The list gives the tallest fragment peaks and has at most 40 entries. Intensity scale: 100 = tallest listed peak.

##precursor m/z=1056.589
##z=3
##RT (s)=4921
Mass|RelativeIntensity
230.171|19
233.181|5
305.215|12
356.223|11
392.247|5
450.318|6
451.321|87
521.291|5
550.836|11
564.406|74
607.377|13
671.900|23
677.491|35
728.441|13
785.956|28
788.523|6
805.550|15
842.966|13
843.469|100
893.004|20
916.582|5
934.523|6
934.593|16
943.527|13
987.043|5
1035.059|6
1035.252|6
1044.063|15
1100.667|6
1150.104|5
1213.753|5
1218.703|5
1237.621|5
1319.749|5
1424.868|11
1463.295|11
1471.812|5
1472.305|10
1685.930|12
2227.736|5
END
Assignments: 305.22 [tag ion], 392.25 [b1], 451.32 [y1], 521.29 [b2], 550.84 [b4²⁺], 564.41 [y2], 607.38 [b5²⁺], 671.90 [b6²⁺], 677.49 [y3], 728.44 [b7²⁺], 785.96 [b8²⁺], 788.52 [y4-NH3], 805.55 [y4], 843.47 [b9²⁺], 893.00 [b10²⁺], 916.58 [y5-H2O], 934.52 [b11-H2O²⁺], 934.59 [y5], 943.53 [b11²⁺], 987.04 [b12²⁺], 1035.06 [b13-H2O²⁺], 1035.25 [precursor-CH4SO³⁺], 1044.06 [b13²⁺], 1100.67 [b4], 1213.75 [b5], 1218.70 [y8-CH4SO], 1237.62 [b16-NH3²⁺], 1319.75 [y9-CH4SO], 1685.93 [b9]
Sequences that fit:
1. (tmtpro)-SEFK(tmtpro)LELDDVTSNM(ox)EQIIK(tmtpro) (very high, 99%)
Mods: a TMTpro tag on the N-terminus, a TMTpro tag on K4, oxidation on M14 and a TMTpro tag on K19
Molecular formula: C121[13C]21H234N26[15N]6O45S
Intensity explained: 85%
Bonds covered: 17 of 18
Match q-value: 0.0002
Measured neutral mass: 3166.745 Da
Stretches of unproven order: F3-K4

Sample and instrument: Organism(s): Mus musculus. Recorded for this sample: material: heart tissue; fraction: 40. Protease: trypsin. Which instrument and fragmentation? Q Exactive HF and HCD.